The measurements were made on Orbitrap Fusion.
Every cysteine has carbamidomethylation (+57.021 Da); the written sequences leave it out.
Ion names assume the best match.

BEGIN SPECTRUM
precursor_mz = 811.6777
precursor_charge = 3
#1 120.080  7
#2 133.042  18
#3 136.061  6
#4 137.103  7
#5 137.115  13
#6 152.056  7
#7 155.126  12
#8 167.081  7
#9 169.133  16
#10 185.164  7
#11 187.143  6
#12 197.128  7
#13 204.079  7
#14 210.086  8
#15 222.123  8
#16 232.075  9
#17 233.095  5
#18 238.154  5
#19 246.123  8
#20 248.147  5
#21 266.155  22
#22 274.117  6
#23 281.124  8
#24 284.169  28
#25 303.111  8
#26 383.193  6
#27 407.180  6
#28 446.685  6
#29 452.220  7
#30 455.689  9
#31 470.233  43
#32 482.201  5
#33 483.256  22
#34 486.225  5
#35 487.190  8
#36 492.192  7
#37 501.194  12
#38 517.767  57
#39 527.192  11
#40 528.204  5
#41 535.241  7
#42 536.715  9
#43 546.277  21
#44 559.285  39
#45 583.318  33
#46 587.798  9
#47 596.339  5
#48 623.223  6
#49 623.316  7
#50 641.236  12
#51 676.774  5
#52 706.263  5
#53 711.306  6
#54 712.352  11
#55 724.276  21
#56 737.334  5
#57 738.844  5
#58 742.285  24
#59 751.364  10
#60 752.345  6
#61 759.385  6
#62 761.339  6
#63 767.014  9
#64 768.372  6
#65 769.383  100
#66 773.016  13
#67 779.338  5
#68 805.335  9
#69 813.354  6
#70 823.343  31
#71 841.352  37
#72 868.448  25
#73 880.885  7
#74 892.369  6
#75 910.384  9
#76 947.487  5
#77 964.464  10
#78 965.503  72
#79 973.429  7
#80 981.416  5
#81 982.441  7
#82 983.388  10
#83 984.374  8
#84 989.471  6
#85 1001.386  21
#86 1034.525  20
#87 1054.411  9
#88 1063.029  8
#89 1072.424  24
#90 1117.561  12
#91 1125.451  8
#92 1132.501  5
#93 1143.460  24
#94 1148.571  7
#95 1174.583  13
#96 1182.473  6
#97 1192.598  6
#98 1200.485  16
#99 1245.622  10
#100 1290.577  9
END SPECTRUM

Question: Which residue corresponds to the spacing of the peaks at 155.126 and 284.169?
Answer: It works out to 129.043, which fits glutamate (E) (residue mass 129.043).

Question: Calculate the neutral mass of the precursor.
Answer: Result 2432.011 Da; calc: (m/z − 1.00728) × 3.

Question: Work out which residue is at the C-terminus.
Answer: Lysine, symbol K.

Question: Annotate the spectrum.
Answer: 155.126 = y1 | 284.169 = y2 | 470.233 = y4 | 583.318 = y5 | 712.352 = y6 | 769.383 = y7 | 868.448 = y8 | 965.503 = y9 | 483.256 = y9++ | 1132.501 = y10 | 1290.577 = y12 | 527.192 = b4 | 641.236 = b5 | 742.285 = b6 | 841.352 = b7 | 1001.386 = b8 | 501.194 = b8++ | 1072.424 = b9 | 536.715 = b9++ | 1143.460 = b10 | 1200.485 = b11 | 137.115 = y1-H2O | 266.155 = y2-H2O | 452.220 = y4-H2O | 751.364 = y7-H2O | 947.487 = y9-H2O | 1034.525 = y10-H3PO4 | 517.767 = y10-H3PO4++ | 1192.598 = y12-H3PO4 | 623.223 = b5-H2O | 724.276 = b6-H2O | 823.343 = b7-H2O | 492.192 = b8-H2O++ | 1054.411 = b9-H2O | 528.204 = b9-NH3++ | 1125.451 = b10-H2O | 1182.473 = b11-H2O | 233.095 = a2 | 813.354 = a7 | 169.133 = int(PV-CO) | 197.128 = int(PV) | 204.079 = int(CA-CO) | 232.075 = int(CA) | 303.111 = int(CAA) | 383.193 = int(PVGE) | 482.201 = int(EHNT) | 133.042 = immonium C(cam)

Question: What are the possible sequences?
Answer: EMEHNTVCAAGTS[Phospho]PVGEIGEEK[Label:13C(6)15N(2)]
Confidence: firm
Also possible: n/a

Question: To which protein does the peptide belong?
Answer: Protein SON (SON, P18583), residues 1544 to 1565.

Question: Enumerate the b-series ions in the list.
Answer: b4, b5, b6, b7, b8, b9, b10 and b11.

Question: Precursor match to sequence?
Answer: m/z (calc) = 811.6778; error = -0.2 ppm.